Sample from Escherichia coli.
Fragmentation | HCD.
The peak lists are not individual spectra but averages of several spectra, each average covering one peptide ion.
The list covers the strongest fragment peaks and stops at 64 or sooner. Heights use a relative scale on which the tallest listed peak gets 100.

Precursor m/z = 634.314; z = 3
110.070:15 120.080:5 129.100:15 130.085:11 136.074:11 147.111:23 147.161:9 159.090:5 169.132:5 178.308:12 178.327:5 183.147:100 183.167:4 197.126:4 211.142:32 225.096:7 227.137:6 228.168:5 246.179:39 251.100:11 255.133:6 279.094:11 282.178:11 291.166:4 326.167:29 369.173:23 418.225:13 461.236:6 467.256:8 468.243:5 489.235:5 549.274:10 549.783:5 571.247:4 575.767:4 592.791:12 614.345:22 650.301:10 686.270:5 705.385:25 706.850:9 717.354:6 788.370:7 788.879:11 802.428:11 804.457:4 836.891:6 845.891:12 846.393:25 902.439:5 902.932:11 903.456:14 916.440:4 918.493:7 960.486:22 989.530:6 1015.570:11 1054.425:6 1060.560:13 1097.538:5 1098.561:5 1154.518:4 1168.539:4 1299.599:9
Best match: PIDYLN[Deamidated]SHGTSTPVGDVK [high]
PTMs: deamidation on N6 | Elemental formula: C83H129N21O30 | Source protein: 3-oxoacyl-[acyl-carrier-protein] synthase 1 (fabB, P0A953) | Protein's organism: Escherichia coli
Peak annotations:
y1+	147.111
y2+	246.179
y4+	418.225
y6+	614.345
y8+	802.428
y9+	903.456
y10+	960.486
y11+	1097.538
y11++	549.274
y12++	592.791
y13+	1299.599
y13++	650.301
y14++	706.850
y15++	788.370
y16++	845.891
y17++	902.439
b2+	211.142
b3+	326.167
b4+	489.235
y1-H2O+	129.100
y1-NH3+	130.085
y2-H2O+	228.168
y16-H2O++	836.891
b11-H2O+	1168.539
a2+	183.147
a4+	461.236
internal-PV-CO	169.132
internal-PV	197.126
internal-SH	225.096
internal-DY-CO	251.100
internal-DY	279.094
internal-PVGD	369.173
internal-PVGDV	468.243
immonium H	110.070
immonium Y	136.074
y11++ 13C	549.783
y15++ 13C	788.879
y16++ 13C	846.393
y17++ 13C	902.932